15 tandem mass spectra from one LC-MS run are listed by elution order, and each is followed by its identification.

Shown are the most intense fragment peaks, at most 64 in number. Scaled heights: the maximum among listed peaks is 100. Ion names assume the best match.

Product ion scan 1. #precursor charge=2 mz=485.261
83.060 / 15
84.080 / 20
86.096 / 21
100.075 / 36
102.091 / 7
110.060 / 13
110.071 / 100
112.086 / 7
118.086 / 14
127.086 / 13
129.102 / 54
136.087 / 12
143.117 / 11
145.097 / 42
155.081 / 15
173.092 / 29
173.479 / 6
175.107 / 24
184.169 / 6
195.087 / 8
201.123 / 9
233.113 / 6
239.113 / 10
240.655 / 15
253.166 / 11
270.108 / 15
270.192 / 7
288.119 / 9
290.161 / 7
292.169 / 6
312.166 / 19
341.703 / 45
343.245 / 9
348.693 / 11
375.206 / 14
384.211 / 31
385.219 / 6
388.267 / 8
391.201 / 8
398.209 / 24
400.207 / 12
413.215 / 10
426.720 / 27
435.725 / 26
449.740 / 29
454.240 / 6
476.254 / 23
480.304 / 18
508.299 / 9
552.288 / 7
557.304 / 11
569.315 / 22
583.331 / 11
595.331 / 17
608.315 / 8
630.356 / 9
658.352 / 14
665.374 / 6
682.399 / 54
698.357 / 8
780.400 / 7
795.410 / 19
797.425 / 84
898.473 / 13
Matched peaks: 118.086 is y1 +V | 175.107 is y2 +G | 312.166 is y3 +H | 413.215 is y4 +T | 569.315 is y5 +R | 682.399 is y6 +I | 341.703 is y6++ | 797.425 is y7 +D | 898.473 is y8 +T | 449.740 is y8++ | 173.092 is b2 +AT | 288.119 is b3 +D | 557.304 is b5 +IR | 658.352 is b6 +T | 795.410 is b7 +H | 398.209 is b7++ | 426.720 is b8++ +G | 100.075 is y1-H2O | 552.288 is y5-NH3 | 665.374 is y6-NH3 | 780.400 is y7-NH3 | 155.081 is b2-H2O | 270.108 is b3-H2O | 145.097 is a2 | 630.356 is a6 | 476.254 is precursor-H2O++ | 195.087 is internal HG | 239.113 is internal TH | 270.192 is internal IR | 385.219 is internal DIR | 508.299 is internal IRTH | 86.096 is imm L/I | 110.071 is imm H | 112.086 is imm R-NH3
Proposed peptide: ATDIRTHGV, probability 99%

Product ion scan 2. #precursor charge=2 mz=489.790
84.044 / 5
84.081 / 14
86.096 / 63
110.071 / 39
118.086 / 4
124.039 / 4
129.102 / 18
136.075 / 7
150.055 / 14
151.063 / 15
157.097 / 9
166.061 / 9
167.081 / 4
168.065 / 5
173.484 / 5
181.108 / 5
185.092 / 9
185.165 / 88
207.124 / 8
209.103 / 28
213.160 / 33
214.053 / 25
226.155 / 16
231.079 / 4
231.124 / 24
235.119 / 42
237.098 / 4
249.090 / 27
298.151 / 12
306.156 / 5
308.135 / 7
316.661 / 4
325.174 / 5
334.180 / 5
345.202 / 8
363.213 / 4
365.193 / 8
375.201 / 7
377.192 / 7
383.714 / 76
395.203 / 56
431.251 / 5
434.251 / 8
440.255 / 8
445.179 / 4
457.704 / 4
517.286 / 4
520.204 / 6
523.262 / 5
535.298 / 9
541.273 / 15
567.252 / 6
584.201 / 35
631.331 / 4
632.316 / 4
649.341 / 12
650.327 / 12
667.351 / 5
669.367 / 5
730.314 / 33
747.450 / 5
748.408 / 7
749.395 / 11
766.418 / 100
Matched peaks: 118.086 is y1 +V | 541.273 is y5 | 669.367 is y6 +K | 766.418 is y7 +P | 383.714 is y7++ | 440.255 is y8++ +L | 213.160 is b2 +VL | 747.450 is b7 | 431.251 is b8++ +N | 523.262 is y5-H2O | 748.408 is y7-H2O | 749.395 is y7-NH3 | 375.201 is y7-NH3++ | 185.165 is a2 | 181.108 is internal HA-CO | 209.103 is internal HA | 226.155 is internal PK | 363.213 is internal PKH | 434.251 is internal PKHA | 535.298 is internal PKHAT | 649.341 is internal PKHATN | 84.081 is imm K-NH3 | 86.096 is imm L/I | 110.071 is imm H
Proposed peptide: VLPKHATNV, probability 99%
Probably mixed in: TM[Oxidation]YGDPHAA (2+, m/z 489.70): 249.090 is b2 | 298.151 is y3 | 395.203 is y4 | 567.252 is y6 | 584.201 is b5 | 730.314 is y7

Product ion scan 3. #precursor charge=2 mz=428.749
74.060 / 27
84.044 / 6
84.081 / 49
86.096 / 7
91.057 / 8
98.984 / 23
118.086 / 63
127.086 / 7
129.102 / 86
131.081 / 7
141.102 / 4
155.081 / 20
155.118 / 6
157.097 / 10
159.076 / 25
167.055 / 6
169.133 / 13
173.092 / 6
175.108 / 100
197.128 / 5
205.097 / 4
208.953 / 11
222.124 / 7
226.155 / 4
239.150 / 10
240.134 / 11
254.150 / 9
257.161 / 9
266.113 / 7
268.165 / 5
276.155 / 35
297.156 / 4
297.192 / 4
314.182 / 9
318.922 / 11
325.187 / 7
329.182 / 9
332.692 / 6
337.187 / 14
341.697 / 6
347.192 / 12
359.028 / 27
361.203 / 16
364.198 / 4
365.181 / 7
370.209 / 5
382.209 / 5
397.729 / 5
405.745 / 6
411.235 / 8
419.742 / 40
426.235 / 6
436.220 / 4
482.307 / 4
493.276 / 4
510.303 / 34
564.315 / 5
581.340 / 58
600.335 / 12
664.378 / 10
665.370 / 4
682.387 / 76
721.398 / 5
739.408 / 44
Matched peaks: 118.086 is y1 +V | 175.108 is y2 +G | 276.155 is y3 +T | 347.192 is y4 +A | 600.335 is y7 +GPV | 257.161 is b2 +KQ | 314.182 is b3 +G | 411.235 is b4 +P | 510.303 is b5 +V | 581.340 is b6 +A | 682.387 is b7 +T | 341.697 is b7++ | 739.408 is b8 +G | 370.209 is b8++ | 157.097 is y2-H2O | 329.182 is y4-H2O | 239.150 is b2-H2O | 240.134 is b2-NH3 | 297.156 is b3-NH3 | 493.276 is b5-NH3 | 564.315 is b6-NH3 | 664.378 is b7-H2O | 332.692 is b7-H2O++ | 721.398 is b8-H2O | 361.203 is b8-H2O++ | 482.307 is a5 | 419.742 is precursor-H2O++ | 127.086 is internal GP-CO | 131.081 is internal TG-CO | 155.081 is internal GP | 159.076 is internal TG | 169.133 is internal PV-CO | 173.092 is internal AT | 197.128 is internal PV | 254.150 is internal GPV | 268.165 is internal PVA | 325.187 is internal GPVA | 382.209 is internal QGPV | 426.235 is internal PVATG | 74.060 is imm T | 84.044 is imm Q-NH3 | 84.081 is imm K-NH3
Proposed peptide: KQGPVATGV, probability 99%

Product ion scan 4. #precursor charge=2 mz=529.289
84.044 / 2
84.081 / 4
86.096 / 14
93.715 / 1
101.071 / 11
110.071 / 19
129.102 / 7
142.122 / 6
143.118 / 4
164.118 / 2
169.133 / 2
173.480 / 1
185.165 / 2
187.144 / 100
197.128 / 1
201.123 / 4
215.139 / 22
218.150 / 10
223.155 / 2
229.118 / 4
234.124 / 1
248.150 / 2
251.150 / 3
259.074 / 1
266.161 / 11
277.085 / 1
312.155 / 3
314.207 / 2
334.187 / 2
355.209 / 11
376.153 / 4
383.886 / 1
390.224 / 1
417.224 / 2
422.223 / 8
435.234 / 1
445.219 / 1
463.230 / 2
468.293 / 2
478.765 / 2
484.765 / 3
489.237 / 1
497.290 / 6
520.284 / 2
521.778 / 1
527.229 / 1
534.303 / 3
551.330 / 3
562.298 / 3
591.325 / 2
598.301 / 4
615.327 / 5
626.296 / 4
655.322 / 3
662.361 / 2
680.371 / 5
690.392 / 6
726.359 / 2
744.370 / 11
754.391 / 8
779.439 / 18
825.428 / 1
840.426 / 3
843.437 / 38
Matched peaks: 218.150 is y2 +KA | 355.209 is y3 +H | 468.293 is y4 +L | 615.327 is y5 +M[Oxidation] | 744.370 is y6 +E | 843.437 is y7 +V | 422.223 is y7++ | 478.765 is y8++ +I | 215.139 is b2 +TI | 314.207 is b3 +V | 840.426 is b7 | 484.765 is b8++ +K | 201.123 is y2-NH3 | 551.330 is y5-CH4SO | 598.301 is y5-NH3 | 680.371 is y6-CH4SO | 726.359 is y6-H2O | 779.439 is y7-CH4SO | 825.428 is y7-H2O | 390.224 is y7-CH4SO++ | 197.128 is b2-H2O | 187.144 is a2 | 497.290 is precursor-CH4SO++ | 520.284 is precursor-H2O++ | 223.155 is internal LH-CO | 229.118 is internal VE | 251.150 is internal LH | 259.074 is internal EM[Oxidation]-H2O | 266.161 is internal HK | 277.085 is internal EM[Oxidation] | 376.153 is internal VEM[Oxidation] | 489.237 is internal IVEM[Oxidation] | 527.229 is internal EM[Oxidation]LH | 84.044 is imm E-H2O | 84.081 is imm K-NH3 | 86.096 is imm L/I | 110.071 is imm H
Proposed peptide: TIVEM[Oxidation]LHKA, probability 99%

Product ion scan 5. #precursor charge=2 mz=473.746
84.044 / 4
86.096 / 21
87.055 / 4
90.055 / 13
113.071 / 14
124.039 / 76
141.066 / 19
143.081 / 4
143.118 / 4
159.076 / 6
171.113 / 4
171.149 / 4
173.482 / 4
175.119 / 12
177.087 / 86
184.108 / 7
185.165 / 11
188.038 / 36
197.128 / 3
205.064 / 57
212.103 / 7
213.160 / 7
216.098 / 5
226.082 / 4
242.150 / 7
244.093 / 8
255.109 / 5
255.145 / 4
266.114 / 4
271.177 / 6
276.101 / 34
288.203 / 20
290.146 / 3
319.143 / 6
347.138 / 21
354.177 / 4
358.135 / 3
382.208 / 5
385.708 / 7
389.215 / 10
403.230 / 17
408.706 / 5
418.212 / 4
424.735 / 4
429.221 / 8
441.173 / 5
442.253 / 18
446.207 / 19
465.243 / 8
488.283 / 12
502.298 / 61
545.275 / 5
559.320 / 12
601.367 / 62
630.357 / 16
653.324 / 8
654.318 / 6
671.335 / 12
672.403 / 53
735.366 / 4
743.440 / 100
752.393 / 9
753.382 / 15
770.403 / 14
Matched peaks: 90.055 is y1 +A | 177.087 is y2 +S | 213.160 is b2 +VL | 671.335 is b6 | 770.403 is b7 +V | 159.076 is y2-H2O | 653.324 is b6-H2O | 752.393 is b7-H2O | 753.382 is b7-NH3 | 185.165 is a2 | 358.135 is internal NEN | 84.044 is imm E-H2O | 86.096 is imm L/I | 87.055 is imm N
Proposed peptide: VLNENTVSA, probability 99%
Probably mixed in: GM[Oxidation]AAVVDRI (2+, m/z 474.25): 205.064 is b2 | 276.101 is b3 | 288.203 is y2 | 347.138 is b4 | 403.230 is y3 | 446.207 is b5 | 502.298 is y4 | 545.275 is b6 | 601.367 is y5 | 672.403 is y6 | 743.440 is y7

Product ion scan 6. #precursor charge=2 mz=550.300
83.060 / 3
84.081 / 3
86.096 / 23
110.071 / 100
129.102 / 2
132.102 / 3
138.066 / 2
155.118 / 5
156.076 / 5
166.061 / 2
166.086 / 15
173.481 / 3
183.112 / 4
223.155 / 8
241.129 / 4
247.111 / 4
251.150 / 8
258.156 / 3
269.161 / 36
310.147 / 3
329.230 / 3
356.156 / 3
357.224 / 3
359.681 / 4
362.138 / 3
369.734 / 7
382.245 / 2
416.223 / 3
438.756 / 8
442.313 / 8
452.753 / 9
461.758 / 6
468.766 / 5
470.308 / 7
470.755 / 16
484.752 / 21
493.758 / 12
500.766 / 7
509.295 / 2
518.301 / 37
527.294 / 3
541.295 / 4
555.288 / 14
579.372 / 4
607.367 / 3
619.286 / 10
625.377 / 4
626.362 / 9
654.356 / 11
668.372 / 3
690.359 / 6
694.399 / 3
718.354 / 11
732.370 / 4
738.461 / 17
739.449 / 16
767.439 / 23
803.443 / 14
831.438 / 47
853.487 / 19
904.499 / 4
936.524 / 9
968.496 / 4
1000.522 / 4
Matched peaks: 132.102 is y1 +I | 269.161 is y2 +H | 382.245 is y3 +I | 738.461 is y6 +TRV | 369.734 is y6++ | 853.487 is y7 +D | 1000.522 is y8 +M[Oxidation] | 500.766 is y8++ | 247.111 is b2 +VM[Oxidation] | 362.138 is b3 +D | 619.286 is b5 +TR | 310.147 is b5++ | 718.354 is b6 +V | 359.681 is b6++ | 831.438 is b7 +I | 416.223 is b7++ | 968.496 is b8 +H | 484.752 is b8++ | 251.150 is y2-H2O | 936.524 is y8-CH4SO | 468.766 is y8-CH4SO++ | 183.112 is b2-CH4SO | 555.288 is b5-CH4SO | 654.356 is b6-CH4SO | 767.439 is b7-CH4SO | 904.499 is b8-CH4SO | 690.359 is a6 | 803.443 is a7 | 518.301 is precursor-CH4SO++ | 541.295 is precursor-H2O++ | 258.156 is internal TR | 357.224 is internal TRV | 470.308 is internal TRVI | 86.096 is imm L/I | 110.071 is imm H
Proposed peptide: VM[Oxidation]DTRVIHI, probability 99%

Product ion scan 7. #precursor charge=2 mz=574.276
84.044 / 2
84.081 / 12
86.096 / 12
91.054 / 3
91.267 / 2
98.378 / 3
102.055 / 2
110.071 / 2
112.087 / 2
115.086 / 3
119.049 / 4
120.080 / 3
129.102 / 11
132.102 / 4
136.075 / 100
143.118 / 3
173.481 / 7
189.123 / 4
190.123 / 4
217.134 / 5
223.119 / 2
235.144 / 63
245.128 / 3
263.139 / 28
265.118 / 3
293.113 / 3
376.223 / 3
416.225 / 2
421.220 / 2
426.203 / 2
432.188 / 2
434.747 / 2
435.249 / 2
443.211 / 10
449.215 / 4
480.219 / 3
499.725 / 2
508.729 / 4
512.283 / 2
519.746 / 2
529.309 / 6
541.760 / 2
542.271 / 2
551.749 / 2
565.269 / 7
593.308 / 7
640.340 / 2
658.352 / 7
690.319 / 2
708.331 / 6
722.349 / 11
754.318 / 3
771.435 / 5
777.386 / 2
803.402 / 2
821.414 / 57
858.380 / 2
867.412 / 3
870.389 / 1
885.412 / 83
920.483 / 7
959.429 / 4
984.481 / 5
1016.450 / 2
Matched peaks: 132.102 is y1 +L | 189.123 is y2 +G | 593.308 is y5 +RM[Oxidation]T | 722.349 is y6 +E | 885.412 is y7 +Y | 443.211 is y7++ | 984.481 is y8 +V | 263.139 is b2 +YV | 426.203 is b3 +Y | 858.380 is b6 +ERM[Oxidation] | 959.429 is b7 +T | 480.219 is b7++ | 1016.450 is b8 +G | 508.729 is b8++ | 529.309 is y5-CH4SO | 658.352 is y6-CH4SO | 821.414 is y7-CH4SO | 920.483 is y8-CH4SO | 245.128 is b2-H2O | 499.725 is b8-H2O++ | 235.144 is a2 | 565.269 is precursor-H2O++ | 265.118 is internal YE-CO | 293.113 is internal YE | 449.215 is internal YER | 84.044 is imm E-H2O | 86.096 is imm L/I | 102.055 is imm E | 112.087 is imm R-NH3 | 136.075 is imm Y
Proposed peptide: YVYERM[Oxidation]TGL, probability 99%

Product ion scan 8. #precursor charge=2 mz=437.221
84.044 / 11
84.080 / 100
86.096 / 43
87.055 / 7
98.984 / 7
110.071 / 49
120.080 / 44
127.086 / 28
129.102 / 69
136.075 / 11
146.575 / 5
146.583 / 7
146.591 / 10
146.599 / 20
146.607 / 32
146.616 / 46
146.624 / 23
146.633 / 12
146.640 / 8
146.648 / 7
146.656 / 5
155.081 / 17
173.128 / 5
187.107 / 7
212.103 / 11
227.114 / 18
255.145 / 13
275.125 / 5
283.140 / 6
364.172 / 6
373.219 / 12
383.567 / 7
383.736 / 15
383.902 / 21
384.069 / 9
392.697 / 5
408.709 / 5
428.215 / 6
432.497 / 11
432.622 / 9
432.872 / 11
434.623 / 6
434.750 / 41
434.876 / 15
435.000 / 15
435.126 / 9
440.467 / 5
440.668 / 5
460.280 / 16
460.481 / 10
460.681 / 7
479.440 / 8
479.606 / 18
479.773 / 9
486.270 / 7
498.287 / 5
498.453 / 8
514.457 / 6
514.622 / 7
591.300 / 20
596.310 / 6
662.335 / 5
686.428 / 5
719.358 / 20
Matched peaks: 227.114 is y2 +HA | 364.172 is y3 +H | 591.300 is y6 +GGL | 662.335 is y7 +A | 719.358 is y8 +G | 408.709 is y9++ +P | 155.081 is b2 +GP | 212.103 is b3 +G | 283.140 is b4 +A | 392.697 is b9++ | 127.086 is a2 | 255.145 is a4 | 428.215 is precursor-H2O++ | 86.096 is imm L/I | 110.071 is imm H
Proposed peptide: GPGAGGLHHA, probability 99%

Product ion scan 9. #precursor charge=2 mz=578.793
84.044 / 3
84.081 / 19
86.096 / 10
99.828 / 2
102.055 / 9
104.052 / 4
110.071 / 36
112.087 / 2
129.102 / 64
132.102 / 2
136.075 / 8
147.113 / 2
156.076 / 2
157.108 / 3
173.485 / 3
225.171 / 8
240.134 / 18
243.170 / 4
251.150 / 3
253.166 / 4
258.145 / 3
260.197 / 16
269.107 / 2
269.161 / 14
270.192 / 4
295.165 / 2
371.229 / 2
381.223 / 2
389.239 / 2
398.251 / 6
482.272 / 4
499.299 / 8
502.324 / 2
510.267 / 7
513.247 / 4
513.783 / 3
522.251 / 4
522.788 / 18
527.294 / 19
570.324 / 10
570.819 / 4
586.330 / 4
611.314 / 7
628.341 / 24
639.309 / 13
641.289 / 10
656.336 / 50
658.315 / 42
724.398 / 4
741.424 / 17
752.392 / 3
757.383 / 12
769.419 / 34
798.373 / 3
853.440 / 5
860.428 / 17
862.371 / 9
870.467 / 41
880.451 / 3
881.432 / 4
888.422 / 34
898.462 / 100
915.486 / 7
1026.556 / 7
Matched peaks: 132.102 is y1 +L | 269.161 is y2 +H | 270.192 is b2 +RL | 658.315 is b6 | 757.383 is b7 +V | 888.422 is b8 +M | 513.247 is b9++ +H | 251.150 is y2-H2O | 253.166 is b2-NH3 | 641.289 is b6-NH3 | 860.428 is a8 | 84.044 is imm E-H2O | 86.096 is imm L/I | 102.055 is imm E | 104.052 is imm M | 110.071 is imm H | 112.087 is imm R-NH3
Proposed peptide: RLSEGDVMHL, probability 99%
Probably mixed in: RLQEELEKL (2+, m/z 579.33): 260.197 is y2 | 389.239 is y3 | 398.251 is b3 | 502.324 is y4 | 527.294 is b4 | 656.336 is b5 | 769.419 is b6 | 898.462 is b7 | 1026.556 is b8

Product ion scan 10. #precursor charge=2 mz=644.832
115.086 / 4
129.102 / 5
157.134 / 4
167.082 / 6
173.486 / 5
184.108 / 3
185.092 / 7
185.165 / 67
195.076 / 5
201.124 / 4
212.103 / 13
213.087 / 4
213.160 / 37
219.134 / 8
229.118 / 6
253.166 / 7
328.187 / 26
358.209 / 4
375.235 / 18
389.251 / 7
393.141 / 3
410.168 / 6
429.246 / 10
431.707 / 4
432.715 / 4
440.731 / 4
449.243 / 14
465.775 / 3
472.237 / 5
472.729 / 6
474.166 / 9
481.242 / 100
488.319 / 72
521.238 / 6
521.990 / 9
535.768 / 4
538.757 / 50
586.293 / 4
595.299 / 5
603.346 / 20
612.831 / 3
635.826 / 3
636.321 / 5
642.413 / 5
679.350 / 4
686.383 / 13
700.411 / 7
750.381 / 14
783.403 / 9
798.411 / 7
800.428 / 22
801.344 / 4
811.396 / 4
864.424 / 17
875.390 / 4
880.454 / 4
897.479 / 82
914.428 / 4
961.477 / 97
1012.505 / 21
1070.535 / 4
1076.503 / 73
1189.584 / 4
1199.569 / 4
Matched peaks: 219.134 is y2 +TV | 375.235 is y3 +R | 488.319 is y4 +L | 603.346 is y5 +D | 750.381 is y6 +M[Oxidation] | 864.424 is y7 +N | 432.715 is y7++ | 961.477 is y8 +P | 481.242 is y8++ | 1076.503 is y9 +D | 538.757 is y9++ | 1189.584 is y10 +L | 595.299 is y10++ | 213.160 is b2 +VL | 328.187 is b3 +D | 801.344 is b7 | 914.428 is b8 +L | 1070.535 is b9 +R | 535.768 is b9++ | 586.293 is b10++ +T | 201.124 is y2-H2O | 358.209 is y3-NH3 | 686.383 is y6-CH4SO | 800.428 is y7-CH4SO | 897.479 is y8-CH4SO | 449.243 is y8-CH4SO++ | 472.237 is y8-H2O++ | 472.729 is y8-NH3++ | 1012.505 is y9-CH4SO | 185.165 is a2 | 612.831 is precursor-CH4SO++ | 635.826 is precursor-H2O++ | 636.321 is precursor-NH3++ | 184.108 is internal PN-CO | 185.092 is internal DP-CO | 212.103 is internal PN | 213.087 is internal DP | 229.118 is internal LD | 474.166 is internal DPNM[Oxidation]
Proposed peptide: VLDPNM[Oxidation]DLRTV, probability 99%

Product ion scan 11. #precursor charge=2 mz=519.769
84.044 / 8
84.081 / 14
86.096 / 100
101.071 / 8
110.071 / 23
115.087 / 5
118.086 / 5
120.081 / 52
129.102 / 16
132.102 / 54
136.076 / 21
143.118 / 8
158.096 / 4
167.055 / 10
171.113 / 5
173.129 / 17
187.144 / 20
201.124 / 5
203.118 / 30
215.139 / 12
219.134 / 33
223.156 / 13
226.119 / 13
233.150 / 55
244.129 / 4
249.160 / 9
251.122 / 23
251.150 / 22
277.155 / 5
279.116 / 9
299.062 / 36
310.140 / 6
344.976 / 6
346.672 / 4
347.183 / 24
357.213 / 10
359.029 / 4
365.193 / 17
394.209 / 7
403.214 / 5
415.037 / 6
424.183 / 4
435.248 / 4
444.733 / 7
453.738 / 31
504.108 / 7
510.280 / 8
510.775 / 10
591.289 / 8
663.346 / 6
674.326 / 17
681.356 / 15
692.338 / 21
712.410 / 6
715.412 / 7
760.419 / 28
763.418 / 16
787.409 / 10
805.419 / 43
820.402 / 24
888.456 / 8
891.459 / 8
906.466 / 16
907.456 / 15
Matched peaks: 132.102 is y1 +I | 219.134 is y2 +S | 760.419 is y7 | 891.459 is y8 +M | 279.116 is b2 +FM | 692.338 is b6 | 346.672 is b6++ | 820.402 is b7 +Q | 201.124 is y2-H2O | 251.122 is a2 | 84.044 is imm Q-NH3 | 84.081 is imm K-NH3 | 86.096 is imm L/I | 101.071 is imm Q | 120.081 is imm F
Proposed peptide: FMDKGLQSI, probability 99%
Probably mixed in: HLNPETITI (2+, m/z 519.29): 233.150 is y2 | 251.150 is b2 | 365.193 is b3 | 591.289 is b5 | 805.419 is b7 | 906.466 is b8

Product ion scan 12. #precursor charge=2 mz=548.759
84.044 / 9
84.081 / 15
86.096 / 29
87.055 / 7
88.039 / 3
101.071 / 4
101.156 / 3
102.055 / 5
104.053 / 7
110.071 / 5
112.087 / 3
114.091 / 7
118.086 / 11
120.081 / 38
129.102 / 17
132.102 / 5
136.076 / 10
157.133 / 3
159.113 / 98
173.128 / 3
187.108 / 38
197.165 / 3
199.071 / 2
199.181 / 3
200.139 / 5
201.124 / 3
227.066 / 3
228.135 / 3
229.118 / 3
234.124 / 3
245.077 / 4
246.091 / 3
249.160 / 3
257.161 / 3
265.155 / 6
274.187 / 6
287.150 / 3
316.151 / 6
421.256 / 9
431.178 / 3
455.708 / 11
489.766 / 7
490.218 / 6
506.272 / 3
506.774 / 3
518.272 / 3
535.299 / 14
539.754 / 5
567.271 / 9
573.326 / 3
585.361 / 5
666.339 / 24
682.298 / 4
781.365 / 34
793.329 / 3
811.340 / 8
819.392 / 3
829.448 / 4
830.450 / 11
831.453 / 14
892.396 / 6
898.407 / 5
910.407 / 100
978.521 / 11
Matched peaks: 118.086 is y1 +V | 274.187 is y2 +R | 421.256 is y3 +F | 535.299 is y4 +N | 666.339 is y5 +M | 781.365 is y6 +D | 910.407 is y7 +E | 455.708 is y7++ | 187.108 is b2 +SV | 316.151 is b3 +E | 431.178 is b4 +D | 490.218 is b8++ | 257.161 is y2-NH3 | 518.272 is y4-NH3 | 892.396 is y7-H2O | 159.113 is a2 | 539.754 is precursor-H2O++ | 201.124 is internal VE-CO | 227.066 is internal ED-H2O | 229.118 is internal VE | 245.077 is internal ED | 246.091 is internal MN | 84.044 is imm E-H2O | 87.055 is imm N | 88.039 is imm D | 102.055 is imm E | 104.053 is imm M | 112.087 is imm R-NH3 | 120.081 is imm F
Proposed peptide: SVEDMNFRV, probability 99%

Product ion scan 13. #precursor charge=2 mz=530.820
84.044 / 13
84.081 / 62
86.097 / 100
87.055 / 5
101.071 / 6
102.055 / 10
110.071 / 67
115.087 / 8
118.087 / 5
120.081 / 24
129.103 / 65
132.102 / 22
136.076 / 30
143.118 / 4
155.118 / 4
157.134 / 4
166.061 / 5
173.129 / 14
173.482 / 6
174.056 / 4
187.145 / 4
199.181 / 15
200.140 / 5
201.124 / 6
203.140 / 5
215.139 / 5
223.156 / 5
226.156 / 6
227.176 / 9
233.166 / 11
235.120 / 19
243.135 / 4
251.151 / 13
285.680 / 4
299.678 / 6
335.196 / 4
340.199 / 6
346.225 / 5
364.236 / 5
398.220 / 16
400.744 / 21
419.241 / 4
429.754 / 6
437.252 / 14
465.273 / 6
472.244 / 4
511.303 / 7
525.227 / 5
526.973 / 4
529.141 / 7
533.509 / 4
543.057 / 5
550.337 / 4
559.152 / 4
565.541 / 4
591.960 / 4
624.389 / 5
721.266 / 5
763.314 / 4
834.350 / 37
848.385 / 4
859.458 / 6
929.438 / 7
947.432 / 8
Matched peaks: 132.102 is y1 +L | 203.140 is y2 +A | 340.199 is y3 +H | 437.252 is y4 +P | 550.337 is y5 +I | 400.744 is y7++ +HL | 398.220 is b3 +FLH | 511.303 is b4 +L | 624.389 is b5 +I | 429.754 is b7++ +PH | 465.273 is b8++ +A | 419.241 is y4-H2O | 233.166 is a2 | 364.236 is internal LHL | 86.097 is imm L/I | 110.071 is imm H | 120.081 is imm F
Proposed peptide: FLHLIPHAL, probability 99%

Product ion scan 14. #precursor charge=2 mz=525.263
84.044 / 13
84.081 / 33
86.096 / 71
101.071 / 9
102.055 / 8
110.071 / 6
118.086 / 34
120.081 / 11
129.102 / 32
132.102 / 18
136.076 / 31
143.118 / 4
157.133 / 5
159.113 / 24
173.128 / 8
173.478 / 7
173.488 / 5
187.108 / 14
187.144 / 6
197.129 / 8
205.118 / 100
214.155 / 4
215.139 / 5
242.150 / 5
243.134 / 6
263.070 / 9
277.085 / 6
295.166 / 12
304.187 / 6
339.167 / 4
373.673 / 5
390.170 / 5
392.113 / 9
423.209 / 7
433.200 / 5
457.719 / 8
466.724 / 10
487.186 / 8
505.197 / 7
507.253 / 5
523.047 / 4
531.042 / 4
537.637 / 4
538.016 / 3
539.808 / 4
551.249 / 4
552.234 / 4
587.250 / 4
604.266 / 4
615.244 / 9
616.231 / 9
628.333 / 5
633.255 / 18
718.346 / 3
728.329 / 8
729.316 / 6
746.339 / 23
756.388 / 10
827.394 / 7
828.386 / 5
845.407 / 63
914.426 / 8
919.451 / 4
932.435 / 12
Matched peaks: 118.086 is y1 +V | 205.118 is y2 +S | 304.187 is y3 +V | 242.150 is b2 +QL | 633.255 is b5 +DM[Oxidation]E | 746.339 is b6 +L | 845.407 is b7 +V | 932.435 is b8 +S | 187.108 is y2-H2O | 339.167 is b3-H2O | 487.186 is b4-NH3 | 615.244 is b5-H2O | 616.231 is b5-NH3 | 728.329 is b6-H2O | 729.316 is b6-NH3 | 827.394 is b7-H2O | 828.386 is b7-NH3 | 914.426 is b8-H2O | 101.071 is a1 | 214.155 is a2 | 718.346 is a6 | 215.139 is internal EL-CO | 243.134 is internal EL | 263.070 is internal DM[Oxidation] | 277.085 is internal M[Oxidation]E | 390.170 is internal M[Oxidation]EL | 392.113 is internal DM[Oxidation]E | 505.197 is internal LDM[Oxidation]E | 84.044 is imm E-H2O | 86.096 is imm L/I | 102.055 is imm E
Proposed peptide: QLDM[Oxidation]ELVSV, probability 99%

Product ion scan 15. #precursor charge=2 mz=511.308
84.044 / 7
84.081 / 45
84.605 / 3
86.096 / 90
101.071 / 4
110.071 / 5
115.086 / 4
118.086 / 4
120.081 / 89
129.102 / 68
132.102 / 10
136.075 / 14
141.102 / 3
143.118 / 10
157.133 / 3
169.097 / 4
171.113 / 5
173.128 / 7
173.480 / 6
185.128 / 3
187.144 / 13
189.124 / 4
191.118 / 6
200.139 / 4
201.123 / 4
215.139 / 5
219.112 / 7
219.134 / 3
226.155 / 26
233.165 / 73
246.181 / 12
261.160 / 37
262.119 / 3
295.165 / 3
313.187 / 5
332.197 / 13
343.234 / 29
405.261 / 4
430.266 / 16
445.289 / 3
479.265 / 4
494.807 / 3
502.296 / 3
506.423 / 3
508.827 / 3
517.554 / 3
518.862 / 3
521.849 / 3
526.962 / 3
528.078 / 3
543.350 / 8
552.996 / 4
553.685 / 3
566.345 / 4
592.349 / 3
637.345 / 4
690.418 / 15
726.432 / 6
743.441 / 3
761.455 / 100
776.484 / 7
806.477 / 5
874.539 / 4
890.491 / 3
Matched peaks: 118.086 is y1 +V | 246.181 is y2 +K | 343.234 is y3 +P | 430.266 is y4 +S | 543.350 is y5 +L | 690.418 is y6 +F | 761.455 is y7 +A | 874.539 is y8 +I | 261.160 is b2 +FI | 332.197 is b3 +A | 479.265 is b4 +F | 592.349 is b5 +L | 743.441 is y7-H2O | 233.165 is a2 | 157.133 is internal IA-CO | 173.128 is internal LS-CO | 185.128 is internal IA | 191.118 is internal AF-CO | 201.123 is internal LS | 219.112 is internal AF | 226.155 is internal PK | 313.187 is internal SPK | 84.081 is imm K-NH3 | 86.096 is imm L/I | 120.081 is imm F
Proposed peptide: FIAFLSPKV, probability 99%

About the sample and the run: Organism of origin: Homo sapiens. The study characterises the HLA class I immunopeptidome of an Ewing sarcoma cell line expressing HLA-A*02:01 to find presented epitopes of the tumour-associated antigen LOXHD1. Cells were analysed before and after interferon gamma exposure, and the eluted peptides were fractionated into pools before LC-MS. Recorded for this sample: run type: fraction series; strain: SK-N-MC expressing HLA-A*02:01; material: cells; health: Ewing sarcoma; treatment: interferon gamma; dose: 100 IU/mL; time: 24 h; extract: HLA class I peptides (bb7.2 immunoprecipitation); fraction: 10. Protease treatment was omitted before the peptides were measured. Fragment spectra were generated by HCD and measured on Orbitrap Fusion.